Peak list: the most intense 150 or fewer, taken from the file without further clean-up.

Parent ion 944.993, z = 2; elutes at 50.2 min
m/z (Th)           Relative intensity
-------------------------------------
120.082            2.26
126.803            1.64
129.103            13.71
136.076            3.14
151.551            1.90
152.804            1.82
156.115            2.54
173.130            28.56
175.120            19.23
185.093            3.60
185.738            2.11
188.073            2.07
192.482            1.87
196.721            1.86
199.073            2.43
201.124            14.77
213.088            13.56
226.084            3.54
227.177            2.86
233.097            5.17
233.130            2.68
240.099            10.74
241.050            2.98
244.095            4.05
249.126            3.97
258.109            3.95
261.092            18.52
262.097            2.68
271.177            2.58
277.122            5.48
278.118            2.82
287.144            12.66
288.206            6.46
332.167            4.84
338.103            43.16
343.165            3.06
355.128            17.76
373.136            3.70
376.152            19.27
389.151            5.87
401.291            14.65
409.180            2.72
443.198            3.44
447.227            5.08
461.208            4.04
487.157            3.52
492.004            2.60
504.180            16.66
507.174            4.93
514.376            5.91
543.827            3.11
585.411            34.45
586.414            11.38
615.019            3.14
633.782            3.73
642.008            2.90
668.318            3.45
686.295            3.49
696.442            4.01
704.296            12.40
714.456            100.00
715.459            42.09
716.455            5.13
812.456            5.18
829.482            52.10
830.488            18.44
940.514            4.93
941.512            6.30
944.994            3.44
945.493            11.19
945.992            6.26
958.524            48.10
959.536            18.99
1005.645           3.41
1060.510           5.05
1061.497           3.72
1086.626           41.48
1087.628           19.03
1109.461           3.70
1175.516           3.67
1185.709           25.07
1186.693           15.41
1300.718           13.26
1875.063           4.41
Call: SLMEQDVKEN(deam)EALLLR, confident, 99%
Chemical formula: C80H137N21O29S
Theoretical neutral mass: 1887.9612 Da
Intensity explained: 69%
Source protein: Fermitin family homolog 2 (FERMT2, Q96AC1)
Position in protein: 258-273
Protein's organism: Homo sapiens
Precursor neutral mass: 1887.971 Da
Order taken from the database: S1-L2
Peak annotations: 175.120 -> y1+, 288.206 -> y2+, 401.291 -> y3+, 514.376 -> y4+, 585.411 -> y5+, 714.456 -> y6+, 829.482 -> y7+, 958.524 -> y8+, 1086.626 -> y9+, 1300.718 -> y11+, 201.124 -> b2+, 332.167 -> b3+, 461.208 -> b4+, 704.296 -> b6+, 1060.510 -> b9+, 271.177 -> y2-NH3+, 696.442 -> y6-H2O+, 812.456 -> y7-NH3+, 940.514 -> y8-H2O+, 941.512 -> y8-NH3+, 443.198 -> b4-H2O+, 686.295 -> b6-H2O+, 173.130 -> a2+, 944.994 -> prec++, 227.177 -> int(LL), 233.097 -> int(ME-CO), 240.099 -> int(EQ-H2O), 244.095 -> int(QD), 258.109 -> int(EQ), 261.092 -> int(ME), 343.165 -> int(QDV), 355.128 -> int(EQD-H2O), 373.136 -> int(EQD), 389.151 -> int(MEQ), 504.180 -> int(MEQD), 262.097 -> int(ME) iso1, 586.414 -> y5+ iso1, 715.459 -> y6+ iso1, 830.488 -> y7+ iso1, 1087.628 -> y9+ iso1

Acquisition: Taxonomy: Homo sapiens. Peptides were produced with trypsin as the protease. Fragmentation by HCD.